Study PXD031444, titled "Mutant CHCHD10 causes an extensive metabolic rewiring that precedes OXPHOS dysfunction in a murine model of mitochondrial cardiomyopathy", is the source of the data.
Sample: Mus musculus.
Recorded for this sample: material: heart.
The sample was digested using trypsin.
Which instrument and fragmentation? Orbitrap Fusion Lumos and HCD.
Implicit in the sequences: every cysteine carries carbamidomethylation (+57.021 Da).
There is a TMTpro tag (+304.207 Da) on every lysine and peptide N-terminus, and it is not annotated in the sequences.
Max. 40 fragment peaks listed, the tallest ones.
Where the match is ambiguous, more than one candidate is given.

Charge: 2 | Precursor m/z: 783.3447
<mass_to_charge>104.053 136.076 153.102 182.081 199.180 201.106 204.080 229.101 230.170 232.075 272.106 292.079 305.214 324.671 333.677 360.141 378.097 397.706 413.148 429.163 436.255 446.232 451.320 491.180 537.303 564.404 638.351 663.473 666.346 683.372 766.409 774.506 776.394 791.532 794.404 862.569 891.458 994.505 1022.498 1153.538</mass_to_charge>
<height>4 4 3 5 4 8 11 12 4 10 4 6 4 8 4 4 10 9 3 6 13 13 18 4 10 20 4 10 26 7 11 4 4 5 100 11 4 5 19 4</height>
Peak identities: 182.081 (y1 +Y) | 413.148 (y3 +CA) | 436.255 (b1 +M) | 537.303 (b2 +T) | 666.346 (b3 +E) | 794.404 (b4 +Q) | 891.458 (b5 +P) | 1022.498 (b6 +M) | 1153.538 (b7 +M) | 776.394 (b4-H2O) | 638.351 (a3) | 766.409 (a4) | 994.505 (a6) | 201.106 (int(PM-CO)) | 204.080 (int(CA-CO)) | 229.101 (int(PM)) | 232.075 (int(CA)) | 292.079 (int(MC)) | 360.141 (int(PMM)) | 104.053 (Imm-M) | 136.076 (Imm-Y) | 305.214 (cleaved tag)
Leading candidate: MTEQPMMCAY (high)
Source protein: Medium-chain specific acyl-CoA dehydrogenase, mitochondrial (Acadm, P45952) | Taxon: Mus musculus | Peptide ends: one end was not made by the enzyme | Order taken from the database: C8-A9